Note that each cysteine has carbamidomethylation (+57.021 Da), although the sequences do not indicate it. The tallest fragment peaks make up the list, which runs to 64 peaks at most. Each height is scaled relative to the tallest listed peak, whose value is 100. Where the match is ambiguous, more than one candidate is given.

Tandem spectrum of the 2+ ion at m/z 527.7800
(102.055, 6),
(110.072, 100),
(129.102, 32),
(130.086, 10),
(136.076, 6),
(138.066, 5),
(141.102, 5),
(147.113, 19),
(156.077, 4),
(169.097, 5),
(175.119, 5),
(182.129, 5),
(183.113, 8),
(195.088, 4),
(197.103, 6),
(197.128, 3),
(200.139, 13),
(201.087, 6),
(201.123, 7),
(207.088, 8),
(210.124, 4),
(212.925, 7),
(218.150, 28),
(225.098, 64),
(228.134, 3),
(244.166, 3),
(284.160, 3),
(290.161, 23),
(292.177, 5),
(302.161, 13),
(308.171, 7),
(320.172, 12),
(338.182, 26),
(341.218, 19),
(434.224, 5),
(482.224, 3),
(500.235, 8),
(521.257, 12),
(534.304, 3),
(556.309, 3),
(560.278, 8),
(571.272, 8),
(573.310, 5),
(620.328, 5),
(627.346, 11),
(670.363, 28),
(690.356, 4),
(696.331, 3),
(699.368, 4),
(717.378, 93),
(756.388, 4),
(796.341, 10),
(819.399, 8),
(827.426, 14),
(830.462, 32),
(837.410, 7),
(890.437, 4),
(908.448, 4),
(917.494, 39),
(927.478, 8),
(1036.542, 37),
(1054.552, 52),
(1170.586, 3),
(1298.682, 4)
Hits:
#1 HSIPVSSEAK (0.99)
PTMs: none; Formula: C45H75N13O16; Monoisotopic mass: 1053.5455 Da; Error: -0.0 ppm; Share of listed intensity explained: 70%; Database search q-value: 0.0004
Peaks accounted for: imm(H) (110.072); y_7 (717.378); b_2 (225.098); precursor (1054.552); y_9 (917.494); y_1-H2O (129.102); y_8 (830.462); y_2 (218.150); b_3 (338.182); y_1 (147.113); y_2-H2O (200.139); y_5 (521.257); b_3-H2O (320.172); y_1-NH3 (130.086); b_8-H2O (819.399); b_2-H2O (207.088); internal-PVSSE (500.235); internal-PVSSEA (571.272); b_8 (837.410); y_2-NH3 (201.123); internal-EA (201.087); imm(E) (102.055); a_2 (197.103); y_4 (434.224); y_6 (620.328); y_7-H2O (699.368); b_7-H2O (690.356); b_9-H2O (890.437); b_9 (908.448); internal-PV (197.128); internal-PVS (284.160); b_5 (534.304)

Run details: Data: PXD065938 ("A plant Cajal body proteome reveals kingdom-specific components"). Sampled organism(s): Nicotiana benthamiana. The sample: material: leaf; extract: streptavidin-enriched biotinylated proteins; treatment: biotin labelling; method: Q Exactive HF, top7; pooled peak list. The peptides come from proteins digested with trypsin. Where isotope peaks gave a fragment's charge, it was converted to its singly charged m/z.